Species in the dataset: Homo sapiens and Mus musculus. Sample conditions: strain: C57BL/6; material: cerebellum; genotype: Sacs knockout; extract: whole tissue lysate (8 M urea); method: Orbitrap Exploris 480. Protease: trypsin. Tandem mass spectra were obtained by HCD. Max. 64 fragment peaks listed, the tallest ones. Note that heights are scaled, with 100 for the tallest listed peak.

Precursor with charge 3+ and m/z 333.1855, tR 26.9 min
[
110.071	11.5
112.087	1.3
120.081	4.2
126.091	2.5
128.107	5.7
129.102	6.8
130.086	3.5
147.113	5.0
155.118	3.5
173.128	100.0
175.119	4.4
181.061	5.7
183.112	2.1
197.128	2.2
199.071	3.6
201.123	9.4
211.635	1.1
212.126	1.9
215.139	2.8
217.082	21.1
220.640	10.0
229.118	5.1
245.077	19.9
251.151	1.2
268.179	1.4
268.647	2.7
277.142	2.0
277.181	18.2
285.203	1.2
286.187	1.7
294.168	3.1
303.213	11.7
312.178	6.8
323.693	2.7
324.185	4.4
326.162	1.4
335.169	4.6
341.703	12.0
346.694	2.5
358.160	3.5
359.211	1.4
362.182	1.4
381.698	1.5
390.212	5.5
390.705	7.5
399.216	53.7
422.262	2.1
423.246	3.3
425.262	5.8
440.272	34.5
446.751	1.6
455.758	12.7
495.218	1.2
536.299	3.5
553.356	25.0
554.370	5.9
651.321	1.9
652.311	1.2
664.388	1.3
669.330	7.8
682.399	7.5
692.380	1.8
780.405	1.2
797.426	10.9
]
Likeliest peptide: SLDELHRK 99%
Mods: none; Formula: C42H72N14O14; Calculated mass: 996.5352 Da; Error: -0.6 ppm; Peptide ends: one end was not made by the enzyme; Residues whose order the peaks leave open: none
Ions assigned:
147.113  y1
303.213  y2
440.272  y3
220.640  y3 2+
553.356  y4
277.181  y4 2+
682.399  y5
341.703  y5 2+
797.426  y6
399.216  y6 2+
455.758  y7 2+
201.123  b2
129.102  y1-H2O
130.086  y1-NH3
285.203  y2-H2O
286.187  y2-NH3
422.262  y3-H2O
423.246  y3-NH3
212.126  y3-NH3 2+
664.388  y5-H2O
780.405  y6-NH3
390.212  y6-H2O 2+
390.705  y6-NH3 2+
446.751  y7-H2O 2+
183.112  b2-H2O
173.128  a2
217.082  int DE-CO
229.118  int LD
245.077  int DE
251.151  int LH
294.168  int HR
358.160  int LDE
495.218  int DELH
110.071  immonium H
112.087  immonium R-NH3